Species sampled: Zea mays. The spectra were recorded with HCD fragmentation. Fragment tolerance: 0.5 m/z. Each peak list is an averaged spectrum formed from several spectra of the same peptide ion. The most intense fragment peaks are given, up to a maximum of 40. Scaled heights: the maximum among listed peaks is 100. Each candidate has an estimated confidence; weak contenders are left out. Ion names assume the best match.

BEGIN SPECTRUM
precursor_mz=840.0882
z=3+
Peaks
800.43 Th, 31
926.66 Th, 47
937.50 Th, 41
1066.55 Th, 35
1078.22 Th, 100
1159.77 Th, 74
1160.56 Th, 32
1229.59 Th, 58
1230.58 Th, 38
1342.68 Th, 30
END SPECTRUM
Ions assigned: y7 = 800.43, y8 = 937.50, y9 = 1066.55, y10 = 1229.59, y11 = 1342.68, y15++ = 926.66, y18++ = 1078.22, y19++ = 1159.77, y10 isotope = 1230.58
Ranking: {"VTYTSDYFQALYEHAVELIQK": "good"}
Elemental formula: C117H172N26O36
Share of listed intensity explained: 93%
Bond coverage: 8 of 20